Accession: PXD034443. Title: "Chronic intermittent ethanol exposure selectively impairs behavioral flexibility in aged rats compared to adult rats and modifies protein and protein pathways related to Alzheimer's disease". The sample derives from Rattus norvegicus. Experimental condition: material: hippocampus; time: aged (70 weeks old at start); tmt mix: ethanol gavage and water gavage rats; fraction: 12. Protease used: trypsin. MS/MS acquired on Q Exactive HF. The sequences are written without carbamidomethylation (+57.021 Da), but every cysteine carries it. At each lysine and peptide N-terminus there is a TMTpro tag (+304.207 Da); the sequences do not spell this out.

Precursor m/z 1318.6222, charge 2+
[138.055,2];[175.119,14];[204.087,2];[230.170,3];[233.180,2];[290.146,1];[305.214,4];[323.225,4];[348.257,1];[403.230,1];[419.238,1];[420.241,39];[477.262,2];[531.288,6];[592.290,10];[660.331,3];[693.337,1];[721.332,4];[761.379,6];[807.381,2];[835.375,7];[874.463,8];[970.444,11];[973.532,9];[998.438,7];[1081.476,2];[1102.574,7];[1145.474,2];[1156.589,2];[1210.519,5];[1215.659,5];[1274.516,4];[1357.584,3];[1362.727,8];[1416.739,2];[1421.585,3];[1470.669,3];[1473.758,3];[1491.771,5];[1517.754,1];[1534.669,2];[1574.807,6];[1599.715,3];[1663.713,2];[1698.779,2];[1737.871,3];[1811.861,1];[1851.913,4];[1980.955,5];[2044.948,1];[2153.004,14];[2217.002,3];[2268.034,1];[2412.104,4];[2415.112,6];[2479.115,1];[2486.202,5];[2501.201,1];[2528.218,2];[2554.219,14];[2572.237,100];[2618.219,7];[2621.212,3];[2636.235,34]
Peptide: N[+0.9840]GDENYM[+15.9949]EFLEVLTEQLDR
Assignment confidence: firm, 99%
Close rivals: -
Mods: deamidation on N1 and oxidation on M7
Formula: C107[13C]7H175N25[15N]2O42S
Theoretical neutral mass: 2635.2284 Da
Precursor mass error: +0.5 ppm
Intensity explained: 62%
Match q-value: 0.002
Protein match: Solute carrier family 12 member 5 (Slc12a5, Q63633)
Protein positions: 1105-1123
Stretches of unproven order: none
Marked peaks:
175.12	y1
290.15	y2
305.21	whole tag
403.23	y3
420.24	b1
477.26	b2
531.29	y4
592.29	b3
660.33	y5
693.34	a4
721.33	b4
761.38	y6
807.38	a5
835.38	b5
874.46	y7
970.44	a6
973.53	y8
998.44	b6
1081.48	b7-64
1102.57	y9
1145.47	b7
1210.52	b8-64
1215.66	y10
1274.52	b8
1357.58	b9-64
1362.73	y11
1421.59	b9
1470.67	b10-64
1473.76	y12-18
1491.77	y12
1534.67	b10
1574.81	y13-64
1599.72	b11-64
1663.71	b11
1698.78	b12-64
1737.87	y14-64
1811.86	b13-64
1851.91	y15-64
1980.96	y16-64
2044.95	y16
2153.00	y18-64
2217.00	y18
2636.24	prec